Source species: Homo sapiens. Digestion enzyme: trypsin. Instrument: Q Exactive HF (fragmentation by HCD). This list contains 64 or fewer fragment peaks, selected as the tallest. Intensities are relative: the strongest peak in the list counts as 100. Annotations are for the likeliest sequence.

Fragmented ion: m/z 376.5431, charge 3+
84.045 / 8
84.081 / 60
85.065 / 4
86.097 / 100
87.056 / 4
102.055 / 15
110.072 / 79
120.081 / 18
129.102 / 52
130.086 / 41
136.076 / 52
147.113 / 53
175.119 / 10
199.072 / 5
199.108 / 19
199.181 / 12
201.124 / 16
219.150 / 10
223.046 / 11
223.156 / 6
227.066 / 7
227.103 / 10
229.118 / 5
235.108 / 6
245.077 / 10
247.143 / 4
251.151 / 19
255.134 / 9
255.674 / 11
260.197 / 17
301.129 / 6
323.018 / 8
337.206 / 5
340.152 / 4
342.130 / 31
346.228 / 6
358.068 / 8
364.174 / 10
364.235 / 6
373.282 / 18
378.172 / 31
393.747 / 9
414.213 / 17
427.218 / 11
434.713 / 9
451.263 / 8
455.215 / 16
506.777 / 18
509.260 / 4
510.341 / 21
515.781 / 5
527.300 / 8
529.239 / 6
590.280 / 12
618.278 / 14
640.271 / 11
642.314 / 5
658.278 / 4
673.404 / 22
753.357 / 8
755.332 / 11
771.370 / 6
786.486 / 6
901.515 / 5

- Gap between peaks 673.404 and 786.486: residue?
  The residue mass of leucine or isoleucine (L/I) is 113.084, which matches the gap of 113.082.

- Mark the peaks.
  84.05 -> imm E-H2O; 84.08 -> imm K-NH3; 86.10 -> imm L/I; 102.06 -> imm E; 110.07 -> imm H; 129.10 -> y1-H2O; 130.09 -> y1-NH3; 136.08 -> imm Y; 147.11 -> y1; 199.11 -> a2; 201.12 -> int(DL-CO); 223.16 -> int(HL-CO); 227.07 -> int(ED-H2O); 227.10 -> b2; 229.12 -> int(DL); 245.08 -> int(ED); 251.15 -> int(HL); 255.67 -> y4^2; 260.20 -> y2; 301.13 -> int(YH); 337.21 -> y5^2; 342.13 -> b3; 364.24 -> int(HLI); 373.28 -> y3; 378.17 -> b6^2; 393.75 -> y6^2; 414.21 -> int(LYH); 427.22 -> a4; 434.71 -> b7^2; 451.26 -> y7^2; 455.22 -> b4; 506.78 -> y8-H2O^2; 510.34 -> y4; 515.78 -> y8^2; 527.30 -> int(LYHL); 529.24 -> int(DLYH); 590.28 -> a5; 618.28 -> b5; 673.40 -> y5; 755.33 -> b6; 786.49 -> y6; 901.52 -> y7

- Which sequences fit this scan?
  PEDLYHLIK
Confidence: near certain